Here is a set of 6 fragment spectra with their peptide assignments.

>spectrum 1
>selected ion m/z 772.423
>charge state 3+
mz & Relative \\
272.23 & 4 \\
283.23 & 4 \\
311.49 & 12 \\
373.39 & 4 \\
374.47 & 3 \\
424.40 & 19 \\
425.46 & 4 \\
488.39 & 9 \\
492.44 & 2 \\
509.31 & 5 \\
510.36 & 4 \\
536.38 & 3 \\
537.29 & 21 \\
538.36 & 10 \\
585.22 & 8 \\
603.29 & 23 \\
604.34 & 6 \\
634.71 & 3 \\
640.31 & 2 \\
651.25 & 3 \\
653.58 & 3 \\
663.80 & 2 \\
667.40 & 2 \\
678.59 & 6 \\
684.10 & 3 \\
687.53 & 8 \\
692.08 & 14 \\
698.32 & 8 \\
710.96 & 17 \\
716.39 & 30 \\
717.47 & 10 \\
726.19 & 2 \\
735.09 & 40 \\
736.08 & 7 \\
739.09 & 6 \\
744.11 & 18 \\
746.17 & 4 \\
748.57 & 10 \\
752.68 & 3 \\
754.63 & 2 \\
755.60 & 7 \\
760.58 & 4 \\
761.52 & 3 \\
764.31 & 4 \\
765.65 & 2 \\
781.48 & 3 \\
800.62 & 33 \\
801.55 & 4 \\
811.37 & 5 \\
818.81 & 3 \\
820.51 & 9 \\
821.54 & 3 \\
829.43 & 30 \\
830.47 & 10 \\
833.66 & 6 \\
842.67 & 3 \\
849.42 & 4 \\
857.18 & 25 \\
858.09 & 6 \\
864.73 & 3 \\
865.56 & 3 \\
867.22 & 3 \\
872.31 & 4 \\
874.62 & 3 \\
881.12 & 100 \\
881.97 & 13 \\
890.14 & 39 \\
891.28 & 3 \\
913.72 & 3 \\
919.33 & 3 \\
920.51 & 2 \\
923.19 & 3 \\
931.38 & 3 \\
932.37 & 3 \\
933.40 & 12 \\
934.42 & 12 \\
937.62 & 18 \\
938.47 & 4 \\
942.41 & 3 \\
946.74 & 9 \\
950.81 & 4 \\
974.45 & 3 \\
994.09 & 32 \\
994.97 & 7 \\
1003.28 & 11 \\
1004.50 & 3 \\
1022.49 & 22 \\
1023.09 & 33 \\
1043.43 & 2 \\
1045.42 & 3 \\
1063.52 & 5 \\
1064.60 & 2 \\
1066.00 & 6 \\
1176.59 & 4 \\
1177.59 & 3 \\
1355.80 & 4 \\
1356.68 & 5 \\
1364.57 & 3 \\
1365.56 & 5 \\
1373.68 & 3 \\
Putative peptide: YFILPDALPLETLLIDDTPR [almost certain, 99%]
Fragment ions:
y2	272.23
a2	283.23
y3	373.39
y4	488.39
b4	537.29
b4 iso1	538.36
y5	603.29
y5 iso1	604.34
y12 2+	692.08
y6-H2O	698.32
y6	716.39
y6 iso1	717.47
b13-H2O 2+	735.09
b13 2+	744.11
y13 2+	748.57
b14 2+	800.62
b7	820.51
b7 iso1	821.54
y7	829.43
y7 iso1	830.47
b15 2+	857.18
y16-H2O 2+	881.12
y16 2+	890.14
b8	933.40
y17-H2O 2+	937.62
y17 2+	946.74
y18-H2O 2+	994.09
y18 2+	1003.28
b18 2+	1022.49
b12	1373.68

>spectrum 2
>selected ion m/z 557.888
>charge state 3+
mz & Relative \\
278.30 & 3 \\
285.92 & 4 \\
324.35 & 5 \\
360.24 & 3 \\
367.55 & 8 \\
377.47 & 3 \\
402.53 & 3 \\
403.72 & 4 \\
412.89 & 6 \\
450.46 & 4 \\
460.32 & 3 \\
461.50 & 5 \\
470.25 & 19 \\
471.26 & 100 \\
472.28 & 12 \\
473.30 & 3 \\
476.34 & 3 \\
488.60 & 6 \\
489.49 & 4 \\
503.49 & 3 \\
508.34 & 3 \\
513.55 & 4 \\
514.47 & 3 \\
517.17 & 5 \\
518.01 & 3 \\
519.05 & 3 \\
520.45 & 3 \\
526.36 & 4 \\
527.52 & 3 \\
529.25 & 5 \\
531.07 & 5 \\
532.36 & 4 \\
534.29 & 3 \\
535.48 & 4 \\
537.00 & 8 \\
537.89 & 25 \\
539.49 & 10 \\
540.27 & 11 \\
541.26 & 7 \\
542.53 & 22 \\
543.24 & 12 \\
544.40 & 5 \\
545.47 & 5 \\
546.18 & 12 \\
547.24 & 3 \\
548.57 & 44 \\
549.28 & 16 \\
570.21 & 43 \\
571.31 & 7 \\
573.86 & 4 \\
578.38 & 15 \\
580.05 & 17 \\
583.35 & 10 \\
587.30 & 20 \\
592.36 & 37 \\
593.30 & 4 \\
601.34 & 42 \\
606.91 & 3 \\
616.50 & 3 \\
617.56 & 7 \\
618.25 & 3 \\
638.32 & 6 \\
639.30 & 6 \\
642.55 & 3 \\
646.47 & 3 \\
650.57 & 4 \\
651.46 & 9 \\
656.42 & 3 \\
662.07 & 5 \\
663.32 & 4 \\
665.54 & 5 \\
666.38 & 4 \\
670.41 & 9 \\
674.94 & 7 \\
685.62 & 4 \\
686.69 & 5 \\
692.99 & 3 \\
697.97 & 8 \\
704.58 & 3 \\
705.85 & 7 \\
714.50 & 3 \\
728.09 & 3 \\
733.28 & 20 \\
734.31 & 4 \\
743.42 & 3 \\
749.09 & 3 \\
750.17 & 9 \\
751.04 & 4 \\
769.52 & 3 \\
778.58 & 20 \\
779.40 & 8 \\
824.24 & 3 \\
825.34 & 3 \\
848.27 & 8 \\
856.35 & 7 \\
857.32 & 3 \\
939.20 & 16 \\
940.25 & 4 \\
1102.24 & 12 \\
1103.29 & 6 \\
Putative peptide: C(+45.99)KMETNADYVFC(+45.99)R [almost certain, 99%]
Fragment ions:
b8 2+	470.25
y3	471.26
y3 iso1	472.28
b4	537.89
b9-H2O 2+	542.53
y4	570.21
y4 iso1	571.31
b10-H2O 2+	592.36
b10 2+	601.34
y11 2+	697.97
y5	733.28
y5 iso1	734.31
b7	824.24
y6	848.27
b8	939.20
b8 iso1	940.25
b9	1102.24
b9 iso1	1103.29

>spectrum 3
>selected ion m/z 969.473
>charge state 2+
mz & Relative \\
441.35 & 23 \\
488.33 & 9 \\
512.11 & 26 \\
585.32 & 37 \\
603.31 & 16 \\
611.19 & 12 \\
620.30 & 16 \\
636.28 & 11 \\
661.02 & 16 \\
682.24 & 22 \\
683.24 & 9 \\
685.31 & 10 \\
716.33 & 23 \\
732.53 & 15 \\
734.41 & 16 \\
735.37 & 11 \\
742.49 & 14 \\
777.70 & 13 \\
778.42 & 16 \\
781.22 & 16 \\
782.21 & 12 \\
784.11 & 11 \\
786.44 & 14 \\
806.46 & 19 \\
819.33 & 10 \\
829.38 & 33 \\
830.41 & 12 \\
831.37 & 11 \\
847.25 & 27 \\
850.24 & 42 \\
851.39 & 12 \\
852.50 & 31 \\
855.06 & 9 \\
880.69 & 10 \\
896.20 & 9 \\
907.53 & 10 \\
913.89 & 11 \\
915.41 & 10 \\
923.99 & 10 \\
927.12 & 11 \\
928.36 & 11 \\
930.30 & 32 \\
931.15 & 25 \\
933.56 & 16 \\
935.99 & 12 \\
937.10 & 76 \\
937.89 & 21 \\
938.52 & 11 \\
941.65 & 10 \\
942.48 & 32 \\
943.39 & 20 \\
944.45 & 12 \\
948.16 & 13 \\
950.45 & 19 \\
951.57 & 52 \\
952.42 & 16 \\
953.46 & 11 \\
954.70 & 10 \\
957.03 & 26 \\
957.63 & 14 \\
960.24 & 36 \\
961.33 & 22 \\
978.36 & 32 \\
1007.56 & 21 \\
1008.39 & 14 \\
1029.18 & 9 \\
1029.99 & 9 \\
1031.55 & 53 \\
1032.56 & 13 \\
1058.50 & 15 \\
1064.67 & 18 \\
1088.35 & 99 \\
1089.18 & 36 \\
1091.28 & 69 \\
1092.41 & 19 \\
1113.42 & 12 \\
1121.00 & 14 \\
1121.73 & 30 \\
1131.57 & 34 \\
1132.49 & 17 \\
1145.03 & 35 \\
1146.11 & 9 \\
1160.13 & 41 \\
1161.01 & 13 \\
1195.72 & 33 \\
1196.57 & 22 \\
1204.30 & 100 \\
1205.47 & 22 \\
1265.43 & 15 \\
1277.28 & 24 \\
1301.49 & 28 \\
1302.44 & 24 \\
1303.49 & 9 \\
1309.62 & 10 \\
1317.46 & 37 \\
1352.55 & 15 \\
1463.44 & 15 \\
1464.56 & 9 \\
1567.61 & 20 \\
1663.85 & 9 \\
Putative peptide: EAGLSYILIQDDSQEEK [almost certain, 99%]
Fragment ions:
y5	620.30
b8	847.25
y7	850.24
y7 iso1	851.39
precursor-H2O 2+	960.24
y8	978.36
b10	1088.35
b10 iso1	1089.18
y9	1091.28
y9 iso1	1092.41
y10	1204.30
y10 iso1	1205.47
b12-NH3	1301.49
b12-NH3 iso1	1302.44
y11	1317.46
y13	1567.61

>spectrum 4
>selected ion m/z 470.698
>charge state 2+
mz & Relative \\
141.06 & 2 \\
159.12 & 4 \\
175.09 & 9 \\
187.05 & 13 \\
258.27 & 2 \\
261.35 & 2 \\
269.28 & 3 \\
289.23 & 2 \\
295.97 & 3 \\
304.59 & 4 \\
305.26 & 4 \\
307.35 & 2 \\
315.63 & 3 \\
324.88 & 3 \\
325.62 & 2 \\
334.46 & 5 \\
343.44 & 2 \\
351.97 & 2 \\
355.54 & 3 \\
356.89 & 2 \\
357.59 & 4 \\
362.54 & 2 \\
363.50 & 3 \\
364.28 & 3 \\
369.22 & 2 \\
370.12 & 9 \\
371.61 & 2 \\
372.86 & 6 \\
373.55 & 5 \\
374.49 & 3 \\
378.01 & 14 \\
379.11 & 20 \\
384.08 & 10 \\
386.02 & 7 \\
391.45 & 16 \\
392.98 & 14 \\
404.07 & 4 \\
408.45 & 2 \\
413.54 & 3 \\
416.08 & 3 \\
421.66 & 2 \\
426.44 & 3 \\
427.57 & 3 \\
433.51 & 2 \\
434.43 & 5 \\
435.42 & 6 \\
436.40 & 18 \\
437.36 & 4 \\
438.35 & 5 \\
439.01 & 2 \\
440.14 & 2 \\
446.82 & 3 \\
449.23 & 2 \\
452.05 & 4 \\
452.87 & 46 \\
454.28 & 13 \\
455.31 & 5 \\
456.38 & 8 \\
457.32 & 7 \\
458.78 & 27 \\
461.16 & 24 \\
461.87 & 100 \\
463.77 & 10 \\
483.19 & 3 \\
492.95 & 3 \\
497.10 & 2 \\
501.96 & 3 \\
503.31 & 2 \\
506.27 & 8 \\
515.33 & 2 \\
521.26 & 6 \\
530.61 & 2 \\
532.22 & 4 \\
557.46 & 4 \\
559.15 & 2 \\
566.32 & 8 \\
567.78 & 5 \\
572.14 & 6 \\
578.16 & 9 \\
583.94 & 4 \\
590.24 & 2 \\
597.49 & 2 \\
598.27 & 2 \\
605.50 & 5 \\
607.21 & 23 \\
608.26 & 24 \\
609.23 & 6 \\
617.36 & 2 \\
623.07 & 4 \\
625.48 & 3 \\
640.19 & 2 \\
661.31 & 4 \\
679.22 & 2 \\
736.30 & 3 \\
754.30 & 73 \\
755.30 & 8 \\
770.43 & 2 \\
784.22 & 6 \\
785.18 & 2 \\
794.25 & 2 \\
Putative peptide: GEFTDEDK [almost certain, 99%]
Fragment ions:
a2	159.12
b2	187.05
precursor-H2O 2+	461.87
y4	506.27
b5-H2O	532.22
y5	607.21
b6-H2O	661.31
b6	679.22
y6-H2O	736.30
y6	754.30
y6 iso1	755.30
b7	794.25

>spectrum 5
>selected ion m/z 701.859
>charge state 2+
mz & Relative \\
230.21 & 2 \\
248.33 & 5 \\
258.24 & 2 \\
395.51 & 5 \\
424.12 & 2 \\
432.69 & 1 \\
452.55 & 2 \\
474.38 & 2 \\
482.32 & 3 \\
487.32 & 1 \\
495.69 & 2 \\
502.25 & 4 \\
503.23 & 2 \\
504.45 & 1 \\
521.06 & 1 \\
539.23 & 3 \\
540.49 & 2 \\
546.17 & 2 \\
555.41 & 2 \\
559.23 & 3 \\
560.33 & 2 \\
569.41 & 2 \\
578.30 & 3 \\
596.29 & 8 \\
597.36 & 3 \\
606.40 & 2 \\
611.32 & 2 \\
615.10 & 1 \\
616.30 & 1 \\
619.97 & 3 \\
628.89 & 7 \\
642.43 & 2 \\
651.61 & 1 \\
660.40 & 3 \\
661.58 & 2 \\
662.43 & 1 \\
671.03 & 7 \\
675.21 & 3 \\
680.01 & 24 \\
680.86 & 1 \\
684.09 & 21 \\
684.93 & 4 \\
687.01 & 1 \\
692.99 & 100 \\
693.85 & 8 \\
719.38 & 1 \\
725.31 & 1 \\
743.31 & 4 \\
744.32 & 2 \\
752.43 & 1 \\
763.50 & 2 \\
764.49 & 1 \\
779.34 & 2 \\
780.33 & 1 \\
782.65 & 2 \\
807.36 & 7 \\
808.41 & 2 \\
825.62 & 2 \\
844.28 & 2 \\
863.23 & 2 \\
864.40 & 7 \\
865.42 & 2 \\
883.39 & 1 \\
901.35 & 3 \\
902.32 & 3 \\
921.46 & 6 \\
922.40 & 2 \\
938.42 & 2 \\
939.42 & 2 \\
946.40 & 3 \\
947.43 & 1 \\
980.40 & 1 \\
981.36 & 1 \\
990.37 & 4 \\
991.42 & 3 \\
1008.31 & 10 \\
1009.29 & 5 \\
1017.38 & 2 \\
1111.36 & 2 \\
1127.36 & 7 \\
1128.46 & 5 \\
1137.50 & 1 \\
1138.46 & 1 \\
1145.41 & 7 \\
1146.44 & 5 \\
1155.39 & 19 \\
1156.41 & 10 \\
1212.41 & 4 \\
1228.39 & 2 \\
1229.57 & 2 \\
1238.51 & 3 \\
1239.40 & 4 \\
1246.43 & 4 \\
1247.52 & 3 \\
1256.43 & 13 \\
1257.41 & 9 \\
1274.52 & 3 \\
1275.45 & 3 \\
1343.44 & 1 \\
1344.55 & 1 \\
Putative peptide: RTPFGTFGGSFTK [almost certain, 99%]
Fragment ions:
a4	474.38
y4	482.32
b4	502.25
b4 iso1	503.23
y5	539.23
b5	559.23
y6	596.29
y6 iso1	597.36
b6-H2O	642.43
b6	660.40
precursor-H2O 2+	692.99
y7	743.31
y7 iso1	744.32
a7	779.34
b7	807.36
b7 iso1	808.41
y8	844.28
b8	864.40
b8 iso1	865.42
y9	901.35
b9	921.46
b9 iso1	922.40
b10-H2O	990.37
b10	1008.31
b10 iso1	1009.29
y11	1145.41
y11 iso1	1146.44
b11	1155.39
b11 iso1	1156.41
b12-H2O	1238.51
b12-NH3	1239.40
y12	1246.43
y12 iso1	1247.52
b12	1256.43
b12 iso1	1257.41

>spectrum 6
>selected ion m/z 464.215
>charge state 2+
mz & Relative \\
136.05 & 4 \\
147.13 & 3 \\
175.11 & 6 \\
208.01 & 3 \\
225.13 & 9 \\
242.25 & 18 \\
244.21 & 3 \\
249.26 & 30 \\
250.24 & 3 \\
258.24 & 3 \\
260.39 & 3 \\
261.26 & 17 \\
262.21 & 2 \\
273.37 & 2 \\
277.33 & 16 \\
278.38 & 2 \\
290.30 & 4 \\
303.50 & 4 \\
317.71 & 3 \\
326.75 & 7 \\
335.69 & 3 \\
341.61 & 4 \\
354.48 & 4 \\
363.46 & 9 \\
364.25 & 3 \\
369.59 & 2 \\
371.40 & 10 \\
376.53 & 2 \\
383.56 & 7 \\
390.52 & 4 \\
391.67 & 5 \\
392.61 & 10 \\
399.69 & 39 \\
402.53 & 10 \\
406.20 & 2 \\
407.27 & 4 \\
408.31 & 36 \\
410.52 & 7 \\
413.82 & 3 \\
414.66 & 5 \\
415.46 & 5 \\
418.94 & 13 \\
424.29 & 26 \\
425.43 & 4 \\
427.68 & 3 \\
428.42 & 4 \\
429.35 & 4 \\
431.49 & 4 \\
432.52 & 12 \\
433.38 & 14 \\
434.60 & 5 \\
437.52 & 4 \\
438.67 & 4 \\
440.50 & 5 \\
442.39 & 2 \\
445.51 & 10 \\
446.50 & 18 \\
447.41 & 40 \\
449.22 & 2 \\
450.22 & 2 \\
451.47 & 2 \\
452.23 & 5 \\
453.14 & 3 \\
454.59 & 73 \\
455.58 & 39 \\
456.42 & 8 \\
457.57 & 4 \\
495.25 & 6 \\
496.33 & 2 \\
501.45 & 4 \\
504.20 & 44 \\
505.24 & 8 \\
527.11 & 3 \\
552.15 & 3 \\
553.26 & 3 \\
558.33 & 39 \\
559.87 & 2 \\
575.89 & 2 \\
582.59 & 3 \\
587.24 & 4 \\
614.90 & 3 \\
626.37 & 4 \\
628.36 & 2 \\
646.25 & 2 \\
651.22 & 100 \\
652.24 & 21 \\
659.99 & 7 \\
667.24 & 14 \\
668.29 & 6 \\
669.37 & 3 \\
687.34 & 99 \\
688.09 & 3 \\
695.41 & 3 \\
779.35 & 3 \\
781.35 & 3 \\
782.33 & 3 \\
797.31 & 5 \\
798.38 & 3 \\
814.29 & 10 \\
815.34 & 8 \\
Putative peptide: LYM(+15.99)AGDNK [almost certain, 99%]
Fragment ions:
imm Y	136.05
y1	147.13
a2	249.26
y2	261.26
b2	277.33
b3-H2O	406.20
b3	424.29
b3 iso1	425.43
y4	433.38
b4	495.25
b4 iso1	496.33
y5	504.20
y5 iso1	505.24
y6	651.22
y6 iso1	652.24
b6	667.24
b6 iso1	668.29
b7	781.35
y7	814.29

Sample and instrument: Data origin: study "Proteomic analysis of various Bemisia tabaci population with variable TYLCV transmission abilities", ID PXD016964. This one is from Bemisia tabaci. The peptides result from digestion with trypsin. Note that the instrument was LTQ Orbitrap Velos. Fragments were measured at unit resolution, so match them within 0.5 m/z.